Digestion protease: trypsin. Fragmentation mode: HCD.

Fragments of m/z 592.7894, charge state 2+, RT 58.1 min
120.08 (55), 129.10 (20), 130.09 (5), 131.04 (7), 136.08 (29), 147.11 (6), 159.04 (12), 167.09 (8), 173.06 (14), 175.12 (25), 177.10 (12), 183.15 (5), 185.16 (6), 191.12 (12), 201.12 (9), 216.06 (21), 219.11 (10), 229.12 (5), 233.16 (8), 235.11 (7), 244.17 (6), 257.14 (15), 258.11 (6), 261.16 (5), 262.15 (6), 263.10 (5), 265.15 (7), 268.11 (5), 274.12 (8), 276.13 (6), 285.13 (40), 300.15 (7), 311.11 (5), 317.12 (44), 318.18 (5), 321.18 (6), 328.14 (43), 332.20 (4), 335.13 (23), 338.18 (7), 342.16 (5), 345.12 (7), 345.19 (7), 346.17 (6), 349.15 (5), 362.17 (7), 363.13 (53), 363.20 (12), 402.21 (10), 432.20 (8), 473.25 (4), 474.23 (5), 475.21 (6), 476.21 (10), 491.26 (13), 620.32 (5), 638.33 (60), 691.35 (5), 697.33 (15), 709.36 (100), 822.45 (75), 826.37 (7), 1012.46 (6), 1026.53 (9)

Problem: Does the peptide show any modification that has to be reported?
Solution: Yes: carbamylation on the N-terminus.

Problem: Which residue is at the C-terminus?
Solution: Arginine (R)

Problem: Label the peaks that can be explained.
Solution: 175.12 y(1) +R, 262.15 y(2) +S, 363.20 y(3) +T, 491.26 y(4) +Q, 638.33 y(5) +F, 709.36 y(6) +A, 822.45 y(7) +L, 1026.53 y(9) +GF, 159.04 b(1) +(carb)-D, 216.06 b(2) +G, 363.13 b(3) +F, 476.21 b(4) +L, 345.19 y(3)-18, 346.17 y(3)-17, 473.25 y(4)-18, 474.23 y(4)-17, 620.32 y(5)-18, 691.35 y(6)-18, 345.12 b(3)-18, 131.04 a(1), 335.13 a(3), 191.12 internal-AF-28, 219.11 internal-AF, 233.16 internal-FL-28, 261.16 internal-FL, 276.13 internal-FQ, 318.18 internal-GFL, 332.20 internal-FLA, 120.08 imm F

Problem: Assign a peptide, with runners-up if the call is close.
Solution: (carb)-DGFLAFQTSR
Assignment confidence: 0.99